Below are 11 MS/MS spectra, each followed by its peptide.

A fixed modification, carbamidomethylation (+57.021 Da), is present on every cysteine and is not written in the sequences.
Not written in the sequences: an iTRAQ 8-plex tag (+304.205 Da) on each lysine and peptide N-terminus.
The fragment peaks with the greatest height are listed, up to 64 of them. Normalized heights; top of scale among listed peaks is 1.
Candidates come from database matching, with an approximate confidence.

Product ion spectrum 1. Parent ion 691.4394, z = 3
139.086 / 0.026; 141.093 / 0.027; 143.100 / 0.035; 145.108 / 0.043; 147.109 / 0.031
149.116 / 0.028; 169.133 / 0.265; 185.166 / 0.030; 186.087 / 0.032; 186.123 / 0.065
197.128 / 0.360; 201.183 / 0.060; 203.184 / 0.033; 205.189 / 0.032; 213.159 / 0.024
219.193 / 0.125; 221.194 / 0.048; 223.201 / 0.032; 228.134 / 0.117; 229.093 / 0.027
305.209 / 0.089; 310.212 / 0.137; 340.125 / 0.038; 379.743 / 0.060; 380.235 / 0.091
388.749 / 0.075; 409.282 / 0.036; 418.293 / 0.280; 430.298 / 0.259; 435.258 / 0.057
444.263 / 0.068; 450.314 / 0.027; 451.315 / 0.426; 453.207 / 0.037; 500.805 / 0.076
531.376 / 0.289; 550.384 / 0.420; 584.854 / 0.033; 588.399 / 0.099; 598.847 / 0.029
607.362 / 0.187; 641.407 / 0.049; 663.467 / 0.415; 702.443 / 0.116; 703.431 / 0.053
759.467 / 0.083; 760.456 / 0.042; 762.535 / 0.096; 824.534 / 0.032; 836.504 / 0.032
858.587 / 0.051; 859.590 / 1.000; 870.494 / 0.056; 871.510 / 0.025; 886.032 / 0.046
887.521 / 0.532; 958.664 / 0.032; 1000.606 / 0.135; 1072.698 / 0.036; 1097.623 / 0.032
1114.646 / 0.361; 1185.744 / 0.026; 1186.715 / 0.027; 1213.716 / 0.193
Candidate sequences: {"LLGNGQINVPVIVK": "99%"}
Mods: only the fixed ones
Elemental formula: C81[13C]14H166N24[15N]2O24
Protein: Large ribosomal subunit protein uL15/eL18 domain-containing protein (PTTT1_LOCUS5168, A0A8J9WZ82)
Identified fragments: 169.133 = internal VP-CO; 185.166 = internal VI-CO; 186.087 = internal GQ; 197.128 = internal VP; 213.159 = internal VI; 228.134 = internal IN; 229.093 = internal GNG; 305.209 = cleaved tag; 310.212 = internal PVI; 409.282 = internal VPVI; 418.293 = b1; 430.298 = y5 2+; 451.315 = y1; 531.376 = b2; 550.384 = y2; 588.399 = b3; 663.467 = y3; 702.443 = b4; 759.467 = b5; 762.535 = y4; 859.590 = y5; 870.494 = b6-NH3; 887.521 = b6; 958.664 = y6; 1000.606 = b7; 1072.698 = y7; 1097.623 = b8-NH3; 1114.646 = b8; 1213.716 = b9

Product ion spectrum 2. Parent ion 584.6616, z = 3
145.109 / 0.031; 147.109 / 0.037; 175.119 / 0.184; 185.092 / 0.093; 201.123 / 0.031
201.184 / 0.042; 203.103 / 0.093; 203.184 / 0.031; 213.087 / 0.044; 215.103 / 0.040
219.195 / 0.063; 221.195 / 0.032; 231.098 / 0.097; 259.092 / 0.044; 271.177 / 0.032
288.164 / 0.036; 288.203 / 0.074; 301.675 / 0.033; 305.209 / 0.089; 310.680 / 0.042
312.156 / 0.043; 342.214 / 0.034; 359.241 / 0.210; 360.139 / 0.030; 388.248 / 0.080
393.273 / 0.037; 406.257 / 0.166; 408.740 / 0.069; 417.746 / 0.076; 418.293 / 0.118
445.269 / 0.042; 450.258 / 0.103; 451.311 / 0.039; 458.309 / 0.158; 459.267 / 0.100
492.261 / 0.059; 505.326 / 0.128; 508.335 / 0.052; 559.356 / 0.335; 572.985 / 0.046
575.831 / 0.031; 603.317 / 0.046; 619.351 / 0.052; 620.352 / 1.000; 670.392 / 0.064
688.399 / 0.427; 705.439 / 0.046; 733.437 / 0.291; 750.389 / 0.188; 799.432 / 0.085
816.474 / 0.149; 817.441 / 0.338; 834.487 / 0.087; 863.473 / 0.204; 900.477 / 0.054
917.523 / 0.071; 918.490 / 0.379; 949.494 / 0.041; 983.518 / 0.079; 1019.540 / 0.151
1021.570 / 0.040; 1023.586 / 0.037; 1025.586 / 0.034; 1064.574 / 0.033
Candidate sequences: {"TVDLTTEETVALR": "99%"}
Mods: only the fixed ones
Elemental formula: C68[13C]7H130N19[15N]O27
Protein: Small ribosomal subunit protein uS13c (rps13, A0T0J8)
Identified fragments: 175.119 = y1; 185.092 = internal TT-H2O; 201.123 = internal TV; 203.103 = internal TT; 213.087 = internal TE-H2O; 215.103 = internal VD; 231.098 = internal TE; 259.092 = internal EE; 271.177 = y2-NH3; 288.203 = y2; 342.214 = y3-NH3; 359.241 = y3; 360.139 = internal TEE; 406.257 = b1; 458.309 = y4; 505.326 = b2; 559.356 = y5; 620.352 = b3; 670.392 = y6-H2O; 688.399 = y6; 733.437 = b4; 799.432 = y7-H2O; 816.474 = b5-H2O; 817.441 = y7; 834.487 = b5; 900.477 = y8-H2O; 917.523 = b6-H2O; 918.490 = y8; 1019.540 = y9; 1064.574 = b7

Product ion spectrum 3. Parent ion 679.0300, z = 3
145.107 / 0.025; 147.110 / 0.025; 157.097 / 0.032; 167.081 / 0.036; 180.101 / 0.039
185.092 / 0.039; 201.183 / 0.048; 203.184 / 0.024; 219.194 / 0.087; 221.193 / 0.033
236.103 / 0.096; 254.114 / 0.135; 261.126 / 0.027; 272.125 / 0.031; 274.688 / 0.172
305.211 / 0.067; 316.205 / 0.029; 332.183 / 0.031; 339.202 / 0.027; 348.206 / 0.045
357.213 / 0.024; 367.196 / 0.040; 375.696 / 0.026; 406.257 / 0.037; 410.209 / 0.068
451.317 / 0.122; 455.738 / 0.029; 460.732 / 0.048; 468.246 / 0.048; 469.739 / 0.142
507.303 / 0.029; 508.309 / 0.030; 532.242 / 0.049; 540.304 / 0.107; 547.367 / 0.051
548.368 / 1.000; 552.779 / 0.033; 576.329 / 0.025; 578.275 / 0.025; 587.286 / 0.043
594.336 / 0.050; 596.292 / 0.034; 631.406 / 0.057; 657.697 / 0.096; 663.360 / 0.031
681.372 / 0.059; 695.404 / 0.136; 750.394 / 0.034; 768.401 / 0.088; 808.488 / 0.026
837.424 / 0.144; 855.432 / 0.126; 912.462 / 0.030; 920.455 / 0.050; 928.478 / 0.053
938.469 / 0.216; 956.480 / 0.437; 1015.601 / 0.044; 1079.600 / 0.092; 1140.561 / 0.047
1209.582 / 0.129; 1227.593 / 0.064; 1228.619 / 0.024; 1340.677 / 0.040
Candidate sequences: {"TTSSSSTPSSLM(ox)PK": "99%"}
Mods: oxidation on M12
Elemental formula: C71[13C]14H147N21[15N]2O31S
Identified fragments: 157.097 = internal PS-CO; 167.081 = internal PS-H2O; 185.092 = internal PS; 254.114 = internal PSS-H2O; 261.126 = internal LM(ox); 272.125 = internal PSS; 274.688 = y2 2+; 305.211 = cleaved tag; 316.205 = y3-CH4SO 2+; 348.206 = y3 2+; 406.257 = b1; 451.317 = y1; 507.303 = b2; 508.309 = y7-CH4SO 2+; 532.242 = internal PSSLM(ox); 540.304 = y7 2+; 548.368 = y2; 576.329 = b3-H2O; 594.336 = b3; 631.406 = y3-CH4SO; 657.697 = precursor-CH4SO 3+; 663.360 = b4-H2O; 681.372 = b4; 695.404 = y3; 750.394 = b5-H2O; 768.401 = b5; 808.488 = y4; 837.424 = b6-H2O; 855.432 = b6; 928.478 = a7; 938.469 = b7-H2O; 956.480 = b7; 1015.601 = y7-CH4SO; 1079.600 = y7; 1140.561 = b9; 1209.582 = b10-H2O; 1227.593 = b10; 1340.677 = b11

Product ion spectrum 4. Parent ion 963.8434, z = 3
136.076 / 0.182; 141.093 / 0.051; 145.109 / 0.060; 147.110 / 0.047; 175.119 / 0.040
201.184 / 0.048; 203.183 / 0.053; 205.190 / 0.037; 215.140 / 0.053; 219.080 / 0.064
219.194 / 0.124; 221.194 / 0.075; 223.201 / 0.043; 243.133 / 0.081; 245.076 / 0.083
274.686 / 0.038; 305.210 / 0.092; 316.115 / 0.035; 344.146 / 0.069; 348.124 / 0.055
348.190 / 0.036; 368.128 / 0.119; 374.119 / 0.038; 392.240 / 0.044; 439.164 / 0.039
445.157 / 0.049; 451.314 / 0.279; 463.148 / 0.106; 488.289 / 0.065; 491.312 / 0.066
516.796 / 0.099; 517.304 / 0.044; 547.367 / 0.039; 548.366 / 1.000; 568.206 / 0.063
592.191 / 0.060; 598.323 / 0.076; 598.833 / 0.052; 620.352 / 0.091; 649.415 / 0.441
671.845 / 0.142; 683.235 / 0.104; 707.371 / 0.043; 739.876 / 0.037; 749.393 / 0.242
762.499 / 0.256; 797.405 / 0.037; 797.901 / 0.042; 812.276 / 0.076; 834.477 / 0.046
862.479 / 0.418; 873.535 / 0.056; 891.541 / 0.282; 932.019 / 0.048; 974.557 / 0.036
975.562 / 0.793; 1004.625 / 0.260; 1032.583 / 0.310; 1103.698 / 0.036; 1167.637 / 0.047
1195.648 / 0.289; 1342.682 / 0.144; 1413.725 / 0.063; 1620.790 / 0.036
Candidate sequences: {"SVEELIGYM(ox)AEDEVIEITPK": "99%"}
Mods: oxidation on M9
Elemental formula: C114[13C]14H209N27[15N]2O43S
Protein: L-serine ammonia-lyase (L-SD, B7GBL0)
Identified fragments: 136.076 = immonium Y; 215.140 = internal IT; 219.080 = internal M(ox)A; 243.133 = internal EL; 245.076 = internal ED; 274.686 = y2 2+; 305.210 = cleaved tag; 316.115 = internal AED; 344.146 = internal DEV; 368.128 = internal GYM(ox); 374.119 = internal EDE; 392.240 = b1; 439.164 = internal GYM(ox)A; 445.157 = internal AEDE; 451.314 = y1; 463.148 = internal M(ox)AED; 491.312 = b2; 548.366 = y2; 620.352 = b3; 649.415 = y3; 749.393 = b4; 762.499 = y4; 862.479 = b5; 873.535 = y5-H2O; 891.541 = y5; 975.562 = b6; 1004.625 = y6; 1032.583 = b7; 1103.698 = y7; 1195.648 = b8; 1342.682 = b9; 1413.725 = b10

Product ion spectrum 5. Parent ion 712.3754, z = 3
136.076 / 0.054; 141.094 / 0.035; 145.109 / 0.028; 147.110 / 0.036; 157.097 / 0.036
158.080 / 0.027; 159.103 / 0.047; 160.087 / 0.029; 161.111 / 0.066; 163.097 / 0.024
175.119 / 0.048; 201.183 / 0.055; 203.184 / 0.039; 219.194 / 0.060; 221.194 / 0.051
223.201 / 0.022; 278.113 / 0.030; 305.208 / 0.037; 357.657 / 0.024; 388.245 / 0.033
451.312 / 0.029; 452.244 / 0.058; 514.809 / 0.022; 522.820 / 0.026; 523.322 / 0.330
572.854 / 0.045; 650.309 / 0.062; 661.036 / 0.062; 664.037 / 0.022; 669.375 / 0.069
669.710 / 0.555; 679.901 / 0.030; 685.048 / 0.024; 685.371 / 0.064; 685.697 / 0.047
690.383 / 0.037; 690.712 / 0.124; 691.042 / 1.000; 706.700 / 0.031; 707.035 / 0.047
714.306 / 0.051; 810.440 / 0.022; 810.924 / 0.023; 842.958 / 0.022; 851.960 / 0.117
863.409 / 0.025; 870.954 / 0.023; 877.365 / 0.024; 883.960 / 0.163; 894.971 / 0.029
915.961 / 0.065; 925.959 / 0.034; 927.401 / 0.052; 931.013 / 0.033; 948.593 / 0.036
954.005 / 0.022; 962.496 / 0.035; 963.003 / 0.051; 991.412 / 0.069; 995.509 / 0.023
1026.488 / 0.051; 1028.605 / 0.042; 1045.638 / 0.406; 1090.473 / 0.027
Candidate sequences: {"M(ox)M(ox)DYNVPGGKLNR": "99%"}
Mods: oxidation on M1 and oxidation on M2
Elemental formula: C77[13C]14H151N25[15N]2O27S2
Protein: Farnesyl diphosphate synthase (PTTT1_LOCUS30652, A0A8J9T6G4)
Identified fragments: 136.076 = immonium Y; 175.119 = y1; 452.244 = b1; 514.809 = y7-NH3 2+; 523.322 = y7 2+; 572.854 = y8 2+; 650.309 = b3-CH4SO; 691.042 = precursor-CH4SO 3+; 706.700 = precursor-NH3 3+; 707.035 = precursor-NH3 3+ M+1; 714.306 = b3; 877.365 = b4; 948.593 = y6; 991.412 = b5; 1026.488 = b6-CH4SO; 1028.605 = y7-NH3; 1045.638 = y7; 1090.473 = b6

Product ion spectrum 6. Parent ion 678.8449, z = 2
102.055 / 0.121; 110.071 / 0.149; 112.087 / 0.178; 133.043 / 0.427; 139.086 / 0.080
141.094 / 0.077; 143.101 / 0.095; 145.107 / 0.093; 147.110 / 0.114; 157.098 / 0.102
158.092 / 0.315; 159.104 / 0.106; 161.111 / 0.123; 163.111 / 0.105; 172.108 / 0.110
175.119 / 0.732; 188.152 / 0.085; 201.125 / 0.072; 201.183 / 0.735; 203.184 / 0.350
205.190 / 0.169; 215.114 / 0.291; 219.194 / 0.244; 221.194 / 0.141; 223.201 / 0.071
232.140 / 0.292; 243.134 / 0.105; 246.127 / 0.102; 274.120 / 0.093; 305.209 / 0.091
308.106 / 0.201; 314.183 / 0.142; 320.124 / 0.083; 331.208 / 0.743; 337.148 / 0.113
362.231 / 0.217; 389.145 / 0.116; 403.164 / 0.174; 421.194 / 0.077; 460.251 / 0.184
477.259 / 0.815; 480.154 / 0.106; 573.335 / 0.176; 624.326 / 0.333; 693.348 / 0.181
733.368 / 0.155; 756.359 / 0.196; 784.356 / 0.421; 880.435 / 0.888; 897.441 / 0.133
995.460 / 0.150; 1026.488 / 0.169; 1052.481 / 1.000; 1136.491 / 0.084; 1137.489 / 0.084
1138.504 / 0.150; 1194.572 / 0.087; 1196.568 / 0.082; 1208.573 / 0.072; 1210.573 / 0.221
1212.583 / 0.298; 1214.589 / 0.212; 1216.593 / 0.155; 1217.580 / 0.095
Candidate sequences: {"GDFCIEVGR": "99%"}
Mods: only the fixed ones
Elemental formula: C51[13C]7H93N16[15N]O18S
Protein: Nucleoside diphosphate kinase (PTTT1_LOCUS2227, A0A8J9X2K0)
Identified fragments: 102.055 = immonium E; 112.087 = immonium R-NH3; 133.043 = immonium C(cam); 157.098 = internal VG; 158.092 = y1-NH3; 175.119 = y1; 215.114 = y2-NH3; 232.140 = y2; 243.134 = internal IE; 246.127 = internal CI-CO; 274.120 = internal CI; 308.106 = internal FC; 314.183 = y3-NH3; 331.208 = y3; 362.231 = b1; 403.164 = internal CIE; 460.251 = y4; 477.259 = b2; 573.335 = y5; 624.326 = b3; 733.368 = y6; 756.359 = a4; 784.356 = b4; 880.435 = y7; 897.441 = b5; 995.460 = y8; 1026.488 = b6

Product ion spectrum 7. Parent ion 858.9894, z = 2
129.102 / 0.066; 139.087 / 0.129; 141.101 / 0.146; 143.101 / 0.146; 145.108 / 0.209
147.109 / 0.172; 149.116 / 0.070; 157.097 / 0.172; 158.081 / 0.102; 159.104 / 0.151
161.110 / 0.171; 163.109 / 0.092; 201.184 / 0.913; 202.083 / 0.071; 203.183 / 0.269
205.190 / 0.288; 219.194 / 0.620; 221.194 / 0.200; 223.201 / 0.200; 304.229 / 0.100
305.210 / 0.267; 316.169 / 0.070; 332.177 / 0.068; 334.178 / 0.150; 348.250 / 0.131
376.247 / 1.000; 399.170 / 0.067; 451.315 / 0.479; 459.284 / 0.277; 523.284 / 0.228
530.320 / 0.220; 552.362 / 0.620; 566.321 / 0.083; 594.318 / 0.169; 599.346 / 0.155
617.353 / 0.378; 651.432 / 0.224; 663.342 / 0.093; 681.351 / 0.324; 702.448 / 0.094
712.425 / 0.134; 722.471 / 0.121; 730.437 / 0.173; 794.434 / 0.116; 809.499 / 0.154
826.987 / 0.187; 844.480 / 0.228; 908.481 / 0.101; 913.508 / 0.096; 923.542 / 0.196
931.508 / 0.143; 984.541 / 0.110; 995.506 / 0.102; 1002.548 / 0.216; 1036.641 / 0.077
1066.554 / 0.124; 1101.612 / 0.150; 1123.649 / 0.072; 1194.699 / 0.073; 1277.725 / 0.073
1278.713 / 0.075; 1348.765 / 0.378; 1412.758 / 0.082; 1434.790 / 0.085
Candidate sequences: {"AM(ox)ASINSAVTK": "99%"}
Mods: oxidation on M2
Elemental formula: C59[13C]14H129N19[15N]2O23S
Protein: Uncharacterized protein (PTTT1_LOCUS1265, A0A8J9X013)
Identified fragments: 305.210 = cleaved tag; 348.250 = a1; 376.247 = b1; 451.315 = y1; 459.284 = b2-CH4SO; 523.284 = b2; 530.320 = b3-CH4SO; 552.362 = y2; 566.321 = a3; 594.318 = b3; 617.353 = b4-CH4SO; 651.432 = y3; 663.342 = b4-H2O; 681.351 = b4; 722.471 = y4; 730.437 = b5-CH4SO; 794.434 = b5; 809.499 = y5; 826.987 = precursor-CH4SO 2+; 844.480 = b6-CH4SO; 908.481 = b6; 923.542 = y6; 931.508 = b7-CH4SO; 995.506 = b7; 1002.548 = b8-CH4SO; 1036.641 = y7; 1066.554 = b8; 1101.612 = b9-CH4SO; 1123.649 = y8; 1194.699 = y9; 1277.725 = y10-CH4SO

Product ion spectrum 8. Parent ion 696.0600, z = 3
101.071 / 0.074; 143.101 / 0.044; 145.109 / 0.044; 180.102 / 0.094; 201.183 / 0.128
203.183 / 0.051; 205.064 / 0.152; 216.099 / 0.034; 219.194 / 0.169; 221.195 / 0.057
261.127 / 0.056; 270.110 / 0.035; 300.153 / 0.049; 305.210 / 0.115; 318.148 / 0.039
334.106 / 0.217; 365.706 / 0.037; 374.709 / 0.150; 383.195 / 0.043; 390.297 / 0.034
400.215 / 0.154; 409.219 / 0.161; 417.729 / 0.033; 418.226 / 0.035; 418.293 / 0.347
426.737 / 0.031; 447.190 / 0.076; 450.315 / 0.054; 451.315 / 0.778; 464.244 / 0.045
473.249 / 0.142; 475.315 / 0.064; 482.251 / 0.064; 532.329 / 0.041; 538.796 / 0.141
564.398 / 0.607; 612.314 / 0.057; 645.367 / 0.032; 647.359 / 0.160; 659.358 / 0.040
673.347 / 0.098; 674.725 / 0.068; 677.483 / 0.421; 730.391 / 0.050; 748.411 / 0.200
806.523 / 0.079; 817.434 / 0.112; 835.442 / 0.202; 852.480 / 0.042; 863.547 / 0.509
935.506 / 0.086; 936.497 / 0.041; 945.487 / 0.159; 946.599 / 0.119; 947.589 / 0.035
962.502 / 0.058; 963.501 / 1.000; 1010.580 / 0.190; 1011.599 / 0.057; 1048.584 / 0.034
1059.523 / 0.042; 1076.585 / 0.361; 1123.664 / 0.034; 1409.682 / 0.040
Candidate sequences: {"IGGDTSQIM(ox)GELLK": "99%"}
Mods: oxidation on M9
Elemental formula: C76[13C]14H156N22[15N]2O29S
Protein: V-type proton ATPase subunit (PHATR_21030, B5Y3H8)
Identified fragments: 101.071 = immonium Q; 205.064 = internal M(ox)G; 216.099 = internal SQ; 261.127 = internal IM(ox); 300.153 = internal GEL; 305.210 = cleaved tag; 318.148 = internal IM(ox)G; 334.106 = internal M(ox)GE; 390.297 = a1; 418.293 = b1; 447.190 = internal IM(ox)GE; 451.315 = y1; 475.315 = b2; 564.398 = y2; 647.359 = b4; 674.725 = precursor-CH4SO 3+; 677.483 = y3; 748.411 = b5; 806.523 = y4; 817.434 = b6-H2O; 835.442 = b6; 863.547 = y5; 935.506 = a7; 945.487 = b7-H2O; 963.501 = b7; 1010.580 = y6; 1048.584 = a8; 1076.585 = b8; 1123.664 = y7; 1409.682 = b11

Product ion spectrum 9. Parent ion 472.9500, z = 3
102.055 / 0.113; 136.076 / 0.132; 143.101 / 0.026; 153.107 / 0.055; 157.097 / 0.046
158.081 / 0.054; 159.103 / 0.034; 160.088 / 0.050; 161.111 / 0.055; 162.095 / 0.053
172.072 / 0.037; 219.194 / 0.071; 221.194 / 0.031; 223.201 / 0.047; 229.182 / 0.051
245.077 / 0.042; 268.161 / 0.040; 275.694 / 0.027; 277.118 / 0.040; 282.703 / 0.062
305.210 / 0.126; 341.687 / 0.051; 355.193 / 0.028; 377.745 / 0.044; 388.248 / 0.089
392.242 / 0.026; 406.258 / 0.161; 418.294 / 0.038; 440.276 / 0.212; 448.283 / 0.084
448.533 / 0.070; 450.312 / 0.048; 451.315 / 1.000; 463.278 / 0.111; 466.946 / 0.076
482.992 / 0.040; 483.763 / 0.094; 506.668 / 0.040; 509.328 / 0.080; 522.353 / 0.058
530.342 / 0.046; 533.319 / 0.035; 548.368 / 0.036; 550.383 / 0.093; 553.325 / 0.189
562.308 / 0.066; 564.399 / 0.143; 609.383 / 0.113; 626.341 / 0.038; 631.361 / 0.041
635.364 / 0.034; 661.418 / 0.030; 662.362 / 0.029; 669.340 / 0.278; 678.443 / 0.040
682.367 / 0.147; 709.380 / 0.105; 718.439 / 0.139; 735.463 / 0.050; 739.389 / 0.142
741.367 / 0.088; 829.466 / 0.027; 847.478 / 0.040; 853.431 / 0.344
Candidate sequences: {"TFEGNLK": "99%"}
Mods: only the fixed ones
Elemental formula: C50[13C]14H105N15[15N]2O18
Protein: Uncharacterized protein (PTTT1_LOCUS52371, A0A8J9X8J5)
Identified fragments: 102.055 = immonium E; 172.072 = internal GN; 277.118 = internal FE; 282.703 = y2 2+; 305.210 = cleaved tag; 406.258 = b1; 451.315 = y1; 466.946 = precursor-H2O 3+; 553.325 = b2; 564.399 = y2; 661.418 = y3-NH3; 678.443 = y3; 682.367 = b3; 718.439 = y4-NH3; 735.463 = y4; 739.389 = b4; 847.478 = y5-NH3; 853.431 = b5

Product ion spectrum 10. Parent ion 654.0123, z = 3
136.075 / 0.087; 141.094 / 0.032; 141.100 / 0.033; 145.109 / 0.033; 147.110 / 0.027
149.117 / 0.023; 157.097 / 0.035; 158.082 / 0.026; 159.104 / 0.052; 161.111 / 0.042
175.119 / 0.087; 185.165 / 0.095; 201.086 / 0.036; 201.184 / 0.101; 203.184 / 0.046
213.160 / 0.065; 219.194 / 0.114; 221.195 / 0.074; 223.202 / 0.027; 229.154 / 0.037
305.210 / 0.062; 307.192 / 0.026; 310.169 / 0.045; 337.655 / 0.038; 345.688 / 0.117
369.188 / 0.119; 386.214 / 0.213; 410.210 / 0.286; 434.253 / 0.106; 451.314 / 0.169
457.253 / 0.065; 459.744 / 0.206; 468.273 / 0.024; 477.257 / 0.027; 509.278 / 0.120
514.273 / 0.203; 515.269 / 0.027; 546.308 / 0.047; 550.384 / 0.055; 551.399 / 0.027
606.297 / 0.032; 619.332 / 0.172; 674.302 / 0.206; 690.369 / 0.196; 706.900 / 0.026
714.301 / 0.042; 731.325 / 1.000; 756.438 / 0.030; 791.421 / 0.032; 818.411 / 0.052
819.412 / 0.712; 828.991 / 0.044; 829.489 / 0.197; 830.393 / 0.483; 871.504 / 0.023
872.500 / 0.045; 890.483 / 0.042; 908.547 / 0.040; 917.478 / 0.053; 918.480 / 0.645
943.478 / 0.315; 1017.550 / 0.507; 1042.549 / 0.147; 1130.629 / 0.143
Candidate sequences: {"EGQAEVVLVGCGAPNR": "99%"}
Mods: only the fixed ones
Elemental formula: C75[13C]7H138N25[15N]O27S
Protein: Gfo/Idh/MocA-like oxidoreductase N-terminal domain-containing protein (PHATRDRAFT_49287, B7GA38)
Identified fragments: 157.097 = internal VG; 175.119 = y1; 185.165 = internal VL-CO; 201.086 = internal AE; 213.160 = internal VL; 305.210 = cleaved tag; 337.655 = y6 2+; 369.188 = y3-NH3; 386.214 = y3; 434.253 = b1; 457.253 = y4; 514.273 = y5; 619.332 = b3; 674.302 = y6; 690.369 = b4; 714.301 = y7-NH3; 731.325 = y7; 791.421 = a5; 819.412 = b5; 830.393 = y8; 890.483 = a6; 918.480 = b6; 943.478 = y9; 1017.550 = b7; 1042.549 = y10; 1130.629 = b8

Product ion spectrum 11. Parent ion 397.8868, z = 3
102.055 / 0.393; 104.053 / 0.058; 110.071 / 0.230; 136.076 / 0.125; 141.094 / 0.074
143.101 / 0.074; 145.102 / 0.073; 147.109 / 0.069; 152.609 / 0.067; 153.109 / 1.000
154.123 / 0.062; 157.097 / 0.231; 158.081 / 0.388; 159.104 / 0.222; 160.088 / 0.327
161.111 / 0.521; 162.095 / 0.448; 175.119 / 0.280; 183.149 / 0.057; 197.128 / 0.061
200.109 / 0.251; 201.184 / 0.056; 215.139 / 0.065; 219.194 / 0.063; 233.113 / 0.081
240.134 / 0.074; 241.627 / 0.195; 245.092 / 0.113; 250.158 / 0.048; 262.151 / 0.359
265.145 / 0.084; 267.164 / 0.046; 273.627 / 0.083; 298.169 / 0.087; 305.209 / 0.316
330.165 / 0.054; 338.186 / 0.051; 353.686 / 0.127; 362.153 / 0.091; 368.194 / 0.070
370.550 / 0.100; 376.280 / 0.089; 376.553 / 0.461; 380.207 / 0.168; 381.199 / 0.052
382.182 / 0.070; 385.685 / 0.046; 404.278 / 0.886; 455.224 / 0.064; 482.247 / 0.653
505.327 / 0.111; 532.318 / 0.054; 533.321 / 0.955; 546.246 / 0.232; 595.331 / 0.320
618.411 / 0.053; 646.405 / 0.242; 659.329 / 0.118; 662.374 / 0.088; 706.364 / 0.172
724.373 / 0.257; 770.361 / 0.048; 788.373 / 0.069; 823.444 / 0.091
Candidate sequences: {"VELM(ox)HSR": "99%"}
Mods: oxidation on M4
Elemental formula: C43[13C]7H86N15[15N]O15S
Protein: Casein kinase I (PTTT1_LOCUS18465, A0A8J9X3Z2)
Identified fragments: 102.055 = immonium E; 104.053 = immonium M; 110.071 = immonium H; 175.119 = y1; 200.109 = y3 2+; 241.627 = y4-CH4SO 2+; 262.151 = y2; 273.627 = y4 2+; 298.169 = y5-CH4SO 2+; 330.165 = y5 2+; 376.553 = precursor-CH4SO 3+; 381.199 = y3-H2O; 382.182 = y3-NH3; 385.685 = y6-H2O 2+; 404.278 = b1; 482.247 = y4-CH4SO; 505.327 = a2; 533.321 = b2; 546.246 = y4; 595.331 = y5-CH4SO; 618.411 = a3; 646.405 = b3; 659.329 = y5; 724.373 = y6-CH4SO; 770.361 = y6-H2O; 788.373 = y6

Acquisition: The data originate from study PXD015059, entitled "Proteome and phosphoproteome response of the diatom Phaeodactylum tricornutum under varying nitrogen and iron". The sample was sourced from Phaeodactylum tricornutum. Cleaved with trypsin. Data acquired on LTQ Orbitrap Velos.